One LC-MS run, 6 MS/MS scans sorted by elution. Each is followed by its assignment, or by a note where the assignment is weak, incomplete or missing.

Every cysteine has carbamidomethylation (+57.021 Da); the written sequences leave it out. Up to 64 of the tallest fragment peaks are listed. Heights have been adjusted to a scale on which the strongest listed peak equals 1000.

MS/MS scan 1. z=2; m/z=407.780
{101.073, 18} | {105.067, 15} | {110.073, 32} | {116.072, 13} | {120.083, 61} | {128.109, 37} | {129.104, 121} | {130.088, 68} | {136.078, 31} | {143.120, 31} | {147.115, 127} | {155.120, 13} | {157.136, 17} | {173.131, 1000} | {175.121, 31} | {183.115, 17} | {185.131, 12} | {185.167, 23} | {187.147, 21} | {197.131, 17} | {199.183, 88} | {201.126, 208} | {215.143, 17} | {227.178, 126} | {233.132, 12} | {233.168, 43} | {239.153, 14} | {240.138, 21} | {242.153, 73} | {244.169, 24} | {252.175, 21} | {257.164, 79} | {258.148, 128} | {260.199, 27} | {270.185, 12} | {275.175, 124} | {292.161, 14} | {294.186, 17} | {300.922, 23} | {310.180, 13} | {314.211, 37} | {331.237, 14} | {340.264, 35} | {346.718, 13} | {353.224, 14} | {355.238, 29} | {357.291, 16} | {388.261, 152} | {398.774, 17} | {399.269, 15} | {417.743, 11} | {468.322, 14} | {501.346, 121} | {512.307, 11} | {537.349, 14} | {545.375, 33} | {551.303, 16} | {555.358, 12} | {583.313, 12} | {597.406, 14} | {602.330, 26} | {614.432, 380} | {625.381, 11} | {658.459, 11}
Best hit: SILLIQK (favoured)
Observed mass: 813.545 Da
Peaks accounted for: 101.073 is Imm-Q, 129.104 is y1-18, 130.088 is y1-17, 147.115 is y1, 173.131 is a2, 183.115 is b2-18, 199.183 is internal IL-28, 201.126 is b2, 227.178 is internal IL, 242.153 is internal IQ, 257.164 is y2-18, 258.148 is y2-17, 275.175 is y2, 314.211 is b3, 340.264 is internal ILL, 355.238 is internal LIQ, 388.261 is y3, 398.774 is p-18(2+), 399.269 is p-17(2+), 468.322 is internal LLIQ, 501.346 is y4, 597.406 is y5-17, 614.432 is y5

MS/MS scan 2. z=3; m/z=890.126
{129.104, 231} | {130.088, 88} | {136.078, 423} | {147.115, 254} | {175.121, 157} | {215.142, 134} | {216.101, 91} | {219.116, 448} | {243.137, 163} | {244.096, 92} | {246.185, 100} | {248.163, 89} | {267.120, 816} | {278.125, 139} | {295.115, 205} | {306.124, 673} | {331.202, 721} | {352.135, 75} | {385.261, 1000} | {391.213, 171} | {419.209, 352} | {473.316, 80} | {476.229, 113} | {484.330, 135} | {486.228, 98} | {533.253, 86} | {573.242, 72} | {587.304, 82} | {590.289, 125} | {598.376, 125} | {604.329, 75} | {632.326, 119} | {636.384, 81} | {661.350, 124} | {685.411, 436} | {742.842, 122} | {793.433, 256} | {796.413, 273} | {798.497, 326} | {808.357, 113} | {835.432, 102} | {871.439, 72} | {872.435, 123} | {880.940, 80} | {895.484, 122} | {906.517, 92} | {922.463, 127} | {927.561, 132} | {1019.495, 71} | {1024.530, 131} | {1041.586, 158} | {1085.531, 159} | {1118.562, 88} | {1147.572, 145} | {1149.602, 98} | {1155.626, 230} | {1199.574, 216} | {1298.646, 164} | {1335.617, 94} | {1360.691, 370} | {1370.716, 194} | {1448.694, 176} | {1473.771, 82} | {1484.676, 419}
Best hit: KLSIDDYSYNVSQNNELSNVPLR (secure)
PTMs: none; Elemental formula: C115H182N32O41; Taxon: Carnobacterium maltaromaticum; Observed mass: 2667.356 Da; Termini: one end was not made by the enzyme
Peaks accounted for: 136.078 is Imm-Y, 175.121 is y1, 385.261 is y3, 484.330 is y4, 598.376 is y5, 685.411 is y6, 798.497 is y7, 835.432 is b7, 922.463 is b8, 1041.586 is y9, 1085.531 is b9, 1155.626 is y10, 1199.574 is b10, 1298.646 is b11, 1370.716 is y12

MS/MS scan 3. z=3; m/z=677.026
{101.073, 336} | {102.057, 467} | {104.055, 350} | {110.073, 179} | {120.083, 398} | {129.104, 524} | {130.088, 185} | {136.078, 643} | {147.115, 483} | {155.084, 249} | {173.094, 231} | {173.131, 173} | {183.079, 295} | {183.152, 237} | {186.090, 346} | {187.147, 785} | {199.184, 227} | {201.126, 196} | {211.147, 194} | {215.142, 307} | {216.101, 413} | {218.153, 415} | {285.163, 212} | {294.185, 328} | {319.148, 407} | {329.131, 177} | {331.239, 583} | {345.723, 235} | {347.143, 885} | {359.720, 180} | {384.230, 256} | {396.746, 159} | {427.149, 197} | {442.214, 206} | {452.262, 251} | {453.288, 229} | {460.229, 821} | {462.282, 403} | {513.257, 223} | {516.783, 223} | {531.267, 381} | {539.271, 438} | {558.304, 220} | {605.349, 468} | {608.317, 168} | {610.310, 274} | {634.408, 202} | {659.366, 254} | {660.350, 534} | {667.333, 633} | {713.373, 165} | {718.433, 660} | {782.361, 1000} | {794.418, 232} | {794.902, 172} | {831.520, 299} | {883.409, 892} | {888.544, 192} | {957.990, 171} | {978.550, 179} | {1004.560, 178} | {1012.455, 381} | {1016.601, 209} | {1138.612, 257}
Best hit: IPLSHGILGQETN[+0.9840]GAGGMFK selected as M+1 (probable)
PTMs: deamidation on N13; Elemental formula: C89H142N24O28S; Taxon: Carnobacterium maltaromaticum; Observed mass: 2028.056 Da (M+1 peak)
Peaks accounted for: 101.073 is Imm-Q, 102.057 is Imm-E, 104.055 is Imm-M, 110.073 is Imm-H, 120.083 is Imm-F, 129.104 is y1-18, 130.088 is y1-17, 147.115 is y1, 183.152 is a2, 186.090 is internal GAG, 211.147 is b2, 294.185 is y2, 359.720 is b7(2+), 539.271 is y5, 605.349 is b6, 610.310 is y6, 667.333 is y7, 718.433 is b7, 782.361 is y8, 831.520 is b8, 883.409 is y9, 888.544 is b9, 957.990 is y19(2+), 1012.455 is y10, 1016.601 is b10

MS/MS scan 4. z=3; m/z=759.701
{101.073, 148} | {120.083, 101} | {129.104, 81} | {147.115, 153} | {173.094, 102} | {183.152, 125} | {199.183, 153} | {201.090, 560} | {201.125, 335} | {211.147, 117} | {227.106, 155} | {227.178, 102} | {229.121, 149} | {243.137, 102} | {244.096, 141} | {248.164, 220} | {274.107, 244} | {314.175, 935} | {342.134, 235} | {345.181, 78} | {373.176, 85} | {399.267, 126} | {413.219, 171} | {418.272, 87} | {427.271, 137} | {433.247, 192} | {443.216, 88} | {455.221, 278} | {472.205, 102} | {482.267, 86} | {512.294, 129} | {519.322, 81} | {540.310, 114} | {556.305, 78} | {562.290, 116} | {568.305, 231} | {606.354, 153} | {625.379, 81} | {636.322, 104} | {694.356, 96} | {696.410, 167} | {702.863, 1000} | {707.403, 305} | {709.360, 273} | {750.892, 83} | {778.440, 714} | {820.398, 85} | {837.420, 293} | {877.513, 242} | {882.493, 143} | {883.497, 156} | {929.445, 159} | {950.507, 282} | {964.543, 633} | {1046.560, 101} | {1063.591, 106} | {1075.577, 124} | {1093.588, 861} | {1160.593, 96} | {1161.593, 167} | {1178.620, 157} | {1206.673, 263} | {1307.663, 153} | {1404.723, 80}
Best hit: TGDVVADFDSDLIGEGSHSEVK (uncertain)
Observed mass: 2276.081 Da
Peaks accounted for: 120.083 is Imm-F, 129.104 is y1-18, 147.115 is y1, 274.107 is b3, 373.176 is b4, 929.445 is y9

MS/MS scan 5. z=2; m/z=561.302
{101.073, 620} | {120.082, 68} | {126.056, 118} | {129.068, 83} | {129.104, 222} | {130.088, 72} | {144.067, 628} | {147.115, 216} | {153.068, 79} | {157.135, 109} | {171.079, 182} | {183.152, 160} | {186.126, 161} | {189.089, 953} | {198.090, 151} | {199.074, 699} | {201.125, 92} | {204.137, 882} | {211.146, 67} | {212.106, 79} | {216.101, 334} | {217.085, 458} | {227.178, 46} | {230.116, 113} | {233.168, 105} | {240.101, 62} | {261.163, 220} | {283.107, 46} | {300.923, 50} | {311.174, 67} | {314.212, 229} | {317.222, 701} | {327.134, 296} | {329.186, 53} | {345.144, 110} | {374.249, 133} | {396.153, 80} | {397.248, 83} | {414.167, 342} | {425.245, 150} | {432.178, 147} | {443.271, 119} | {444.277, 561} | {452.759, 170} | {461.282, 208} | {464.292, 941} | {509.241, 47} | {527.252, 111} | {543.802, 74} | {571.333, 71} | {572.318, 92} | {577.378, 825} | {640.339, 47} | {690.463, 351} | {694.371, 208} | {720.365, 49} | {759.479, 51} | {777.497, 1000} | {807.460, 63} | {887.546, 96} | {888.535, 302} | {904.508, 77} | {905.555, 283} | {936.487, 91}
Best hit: DTPIMMLTAK selected as M+1 (favoured)
Observed mass: 1120.589 Da (M+1 peak)
Peaks accounted for: 129.104 is y1-18, 130.088 is y1-17, 147.115 is y1, 189.089 is a2, 199.074 is b2-18, 201.125 is y2-17, 217.085 is b2, 452.759 is y8(2+), 694.371 is y6, 807.460 is y7, 904.508 is y8

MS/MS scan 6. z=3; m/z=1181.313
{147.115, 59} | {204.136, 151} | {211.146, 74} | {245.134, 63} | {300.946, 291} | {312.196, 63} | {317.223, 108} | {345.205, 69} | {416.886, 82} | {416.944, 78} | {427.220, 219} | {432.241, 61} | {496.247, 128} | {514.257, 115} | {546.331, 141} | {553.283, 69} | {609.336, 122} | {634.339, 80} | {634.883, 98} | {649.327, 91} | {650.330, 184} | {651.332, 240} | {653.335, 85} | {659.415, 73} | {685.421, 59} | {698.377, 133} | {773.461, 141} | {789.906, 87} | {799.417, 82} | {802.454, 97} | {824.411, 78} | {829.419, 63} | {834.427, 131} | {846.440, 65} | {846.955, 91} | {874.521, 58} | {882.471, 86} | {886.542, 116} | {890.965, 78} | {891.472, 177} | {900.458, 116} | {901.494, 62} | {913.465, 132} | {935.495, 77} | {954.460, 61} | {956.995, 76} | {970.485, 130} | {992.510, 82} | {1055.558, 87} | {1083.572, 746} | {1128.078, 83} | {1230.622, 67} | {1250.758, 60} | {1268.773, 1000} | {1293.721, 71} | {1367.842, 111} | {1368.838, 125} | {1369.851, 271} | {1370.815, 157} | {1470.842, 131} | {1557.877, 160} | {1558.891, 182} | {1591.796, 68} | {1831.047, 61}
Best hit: SLQHSVNFGIPLTDSIAMASTTPATILNLTQLGK selected as M+2 (probable)
PTMs: none; Elemental formula: C156H259N41O50S; Taxon: Carnobacterium maltaromaticum; Observed mass: 3540.917 Da (M+2 peak)
Peaks accounted for: 147.115 is y1, 204.136 is y2, 211.146 is internal IP, 312.196 is internal PLT, 317.223 is y3, 427.220 is internal PLTD, 514.257 is internal PLTDS, 546.331 is y5, 553.283 is b5, 634.339 is b6-18, 634.883 is y12(2+), 659.415 is y6, 685.421 is y13(2+), 773.461 is y7, 789.906 is b15-18(2+), 846.440 is b16-18(2+), 846.955 is b16-17(2+), 882.471 is b17-17(2+), 886.542 is y8, 890.965 is b17(2+), 891.472 is b17(2+) isotope, 913.465 is b8, 970.485 is b9, 1083.572 is b10, 1128.078 is b22-17(2+), 1250.758 is y12-18, 1268.773 is y12, 1293.721 is b12

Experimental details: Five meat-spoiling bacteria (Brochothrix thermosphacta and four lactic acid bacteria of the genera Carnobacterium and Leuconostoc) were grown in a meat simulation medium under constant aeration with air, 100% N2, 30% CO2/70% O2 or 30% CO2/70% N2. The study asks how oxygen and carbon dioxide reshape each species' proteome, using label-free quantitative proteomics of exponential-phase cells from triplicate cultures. Conditions of this sample: material: bacterial cells; medium: meat simulation medium; time: exponential growth phase. The enzyme used for digestion was trypsin. Spectra were recorded on Q Exactive HF-X using HCD fragmentation.